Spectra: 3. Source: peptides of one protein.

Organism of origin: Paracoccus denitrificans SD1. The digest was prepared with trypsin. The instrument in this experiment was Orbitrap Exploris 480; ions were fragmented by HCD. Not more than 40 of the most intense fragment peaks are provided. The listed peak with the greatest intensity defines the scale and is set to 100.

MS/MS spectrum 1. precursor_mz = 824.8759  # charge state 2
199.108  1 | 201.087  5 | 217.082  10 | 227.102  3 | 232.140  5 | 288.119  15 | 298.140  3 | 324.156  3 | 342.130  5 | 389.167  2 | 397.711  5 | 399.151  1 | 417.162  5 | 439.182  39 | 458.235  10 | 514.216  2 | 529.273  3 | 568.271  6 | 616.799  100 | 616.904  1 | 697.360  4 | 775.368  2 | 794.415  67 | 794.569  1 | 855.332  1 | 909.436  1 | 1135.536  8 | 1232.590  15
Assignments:
m/z 232.14: y2 +GR
m/z 458.24: y4 +PE
m/z 529.27: y5 +A
m/z 697.36: y7 +PA
m/z 794.42: y8 +P
m/z 397.71: y8^2
m/z 909.44: y9 +D
m/z 1135.54: y11 +PE
m/z 568.27: y11^2
m/z 1232.59: y12 +P
m/z 616.80: y12^2
m/z 217.08: b2 +TD
m/z 288.12: b3 +A
m/z 417.16: b4 +E
m/z 514.22: b5 +P
m/z 855.33: b8 +PED
m/z 399.15: b4-H2O
m/z 389.17: a4
m/z 199.11: EP-CO internal
m/z 201.09: AE internal
m/z 227.10: EP internal
m/z 298.14: AEP internal
m/z 324.16: EPP internal
m/z 342.13: PED internal
m/z 439.18: PPED internal
Likeliest peptide: TDAEPPEDPPAAPEGR
Confidence: 0.99

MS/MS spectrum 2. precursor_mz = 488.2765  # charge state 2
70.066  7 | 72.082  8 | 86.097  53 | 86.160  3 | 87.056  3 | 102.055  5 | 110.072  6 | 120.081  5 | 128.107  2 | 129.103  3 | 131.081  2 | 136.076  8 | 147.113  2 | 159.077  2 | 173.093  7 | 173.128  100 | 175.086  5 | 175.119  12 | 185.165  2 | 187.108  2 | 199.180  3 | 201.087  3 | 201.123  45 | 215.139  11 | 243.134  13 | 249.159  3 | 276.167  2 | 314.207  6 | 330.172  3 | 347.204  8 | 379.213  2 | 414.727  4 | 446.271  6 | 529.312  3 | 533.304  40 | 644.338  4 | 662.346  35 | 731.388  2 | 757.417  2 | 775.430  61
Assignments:
m/z 175.12: y1 +R
m/z 276.17: y2 +T
m/z 347.20: y3 +A
m/z 446.27: y4 +V
m/z 533.30: y5 +S
m/z 662.35: y6 +E
m/z 775.43: y7 +L
m/z 201.12: b2 +SI
m/z 314.21: b3 +L
m/z 644.34: y6-H2O
m/z 757.42: y7-H2O
m/z 379.21: y7-H2O^2
m/z 173.13: a2
m/z 173.09: AT internal
m/z 187.11: SV internal
m/z 215.14: LE-CO internal
m/z 243.13: LE internal
m/z 72.08: immonium V
m/z 86.10: immonium L/I
m/z 102.06: immonium E
Likeliest peptide: SILESVATR
Confidence: 0.99

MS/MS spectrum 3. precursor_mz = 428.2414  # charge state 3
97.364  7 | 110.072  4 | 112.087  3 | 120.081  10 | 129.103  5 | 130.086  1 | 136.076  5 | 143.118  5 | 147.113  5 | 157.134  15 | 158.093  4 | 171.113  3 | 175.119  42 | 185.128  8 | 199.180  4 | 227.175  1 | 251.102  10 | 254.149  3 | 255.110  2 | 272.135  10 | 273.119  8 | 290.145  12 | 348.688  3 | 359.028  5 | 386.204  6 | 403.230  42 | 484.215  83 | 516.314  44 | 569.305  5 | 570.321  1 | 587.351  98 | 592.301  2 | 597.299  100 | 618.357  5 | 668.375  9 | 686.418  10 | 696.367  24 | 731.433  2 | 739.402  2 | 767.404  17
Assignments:
m/z 175.12: y1 +R
m/z 290.15: y2 +D
m/z 403.23: y3 +L
m/z 516.31: y4 +L
m/z 587.35: y5 +A
m/z 686.42: y6 +V
m/z 272.14: b2 +RD
m/z 484.22: b4 +PD
m/z 597.30: b5 +L
m/z 696.37: b6 +V
m/z 348.69: b6^2
m/z 767.40: b7 +A
m/z 158.09: y1-NH3
m/z 273.12: y2-NH3
m/z 386.20: y3-NH3
m/z 570.32: y5-NH3
m/z 255.11: b2-NH3
m/z 569.31: a5
m/z 668.38: a6
m/z 143.12: VA-CO internal
m/z 157.13: AL-CO internal
m/z 171.11: VA internal
m/z 185.13: AL internal
m/z 199.18: LL-CO internal
m/z 227.18: LL internal
m/z 112.09: immonium R-NH3
Likeliest peptide: RDPDLVALLDR
Confidence: 0.99

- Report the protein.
  Biopolymer transporter ExbB (Pden_1405, A1B1W2).

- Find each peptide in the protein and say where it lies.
  TDAEPPEDPPAAPEGR (23-38), SILESVATR (184-192), RDPDLVALLDR (406-416).

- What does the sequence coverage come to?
  Of 569 residues, they cover 36 (6%).